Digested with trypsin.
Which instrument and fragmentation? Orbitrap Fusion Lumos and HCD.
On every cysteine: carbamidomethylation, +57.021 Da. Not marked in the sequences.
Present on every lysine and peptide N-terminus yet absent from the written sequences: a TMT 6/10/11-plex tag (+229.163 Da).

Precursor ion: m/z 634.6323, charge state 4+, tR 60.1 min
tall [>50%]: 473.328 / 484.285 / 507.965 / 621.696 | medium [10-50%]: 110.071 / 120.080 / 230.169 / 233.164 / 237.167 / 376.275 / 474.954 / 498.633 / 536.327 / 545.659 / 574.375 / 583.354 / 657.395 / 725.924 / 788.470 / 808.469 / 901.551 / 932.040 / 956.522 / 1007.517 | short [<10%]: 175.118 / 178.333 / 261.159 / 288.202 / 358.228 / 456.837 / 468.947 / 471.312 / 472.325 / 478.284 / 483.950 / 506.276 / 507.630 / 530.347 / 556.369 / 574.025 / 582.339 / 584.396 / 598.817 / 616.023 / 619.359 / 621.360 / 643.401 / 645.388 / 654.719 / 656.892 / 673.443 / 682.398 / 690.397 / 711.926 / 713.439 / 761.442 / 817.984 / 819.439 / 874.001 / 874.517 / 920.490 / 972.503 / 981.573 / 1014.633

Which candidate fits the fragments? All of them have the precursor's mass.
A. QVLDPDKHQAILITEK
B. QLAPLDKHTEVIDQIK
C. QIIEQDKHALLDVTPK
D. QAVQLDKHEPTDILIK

Answer: C
Series b and y, matched ions: 2 for A, 3 for B, 25 for C and 2 for D.

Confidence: 99%
Ions assigned: {"H immonium": 110.071, "intact tag": 230.169, "y2^2": 237.167, "b1": 358.228, "y1": 376.275, "b2": 471.312, "y2": 473.328, "b8^3": 484.285, "b9^3": 507.965, "b10^3": 545.659, "y3-H2O": 556.369, "y3": 574.375, "b11^3": 583.354, "b3": 584.396, "b12^3": 621.696, "b13^3": 654.719, "b7^2": 657.395, "y4": 673.443, "b4": 713.439, "b8^2": 725.924, "b9^2": 761.442, "y5": 788.470, "b10^2": 817.984, "y6": 901.551, "b12^2": 932.040, "b6": 956.522, "b13^2": 981.573, "y7": 1014.633}